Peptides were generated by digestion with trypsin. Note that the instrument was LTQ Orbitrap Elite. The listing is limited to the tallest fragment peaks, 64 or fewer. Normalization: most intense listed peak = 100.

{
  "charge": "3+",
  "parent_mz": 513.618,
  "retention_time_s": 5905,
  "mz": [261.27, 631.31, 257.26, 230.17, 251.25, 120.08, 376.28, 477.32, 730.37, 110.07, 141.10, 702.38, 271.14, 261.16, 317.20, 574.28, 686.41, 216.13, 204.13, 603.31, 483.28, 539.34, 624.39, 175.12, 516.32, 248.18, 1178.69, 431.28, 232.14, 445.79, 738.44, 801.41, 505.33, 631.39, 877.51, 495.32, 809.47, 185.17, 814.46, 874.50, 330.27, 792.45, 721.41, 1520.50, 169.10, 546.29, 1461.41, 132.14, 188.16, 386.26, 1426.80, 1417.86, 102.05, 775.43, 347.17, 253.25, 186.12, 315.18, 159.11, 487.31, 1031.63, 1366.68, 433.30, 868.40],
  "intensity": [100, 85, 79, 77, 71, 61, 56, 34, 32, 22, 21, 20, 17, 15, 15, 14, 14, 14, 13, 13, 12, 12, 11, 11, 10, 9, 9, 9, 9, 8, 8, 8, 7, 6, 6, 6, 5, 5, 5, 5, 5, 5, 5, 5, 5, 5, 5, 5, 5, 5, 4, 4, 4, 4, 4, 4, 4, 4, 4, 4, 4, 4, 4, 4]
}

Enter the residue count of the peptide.
It has 10 residues.

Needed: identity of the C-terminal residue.
Lysine, symbol K.

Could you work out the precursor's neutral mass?
From (m/z − 1.00728) × 3 we get 1537.832 Da.

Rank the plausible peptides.
(tmt)-SPC(cam)GVANFTK(tmt)
Posterior probability: 0.99

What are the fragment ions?
631.31 b4; 230.17 intact tag; 120.08 imm. F; 376.28 y1; 477.32 y2; 730.37 b5; 702.38 a5; 317.20 b1; 574.28 b3; 603.31 y9-NH3++; 483.28 y7++; 624.39 y3; 738.44 y4; 801.41 b6; 809.47 y5; 792.45 y5-NH3; 721.41 y4-NH3; 546.29 a3; 386.26 a2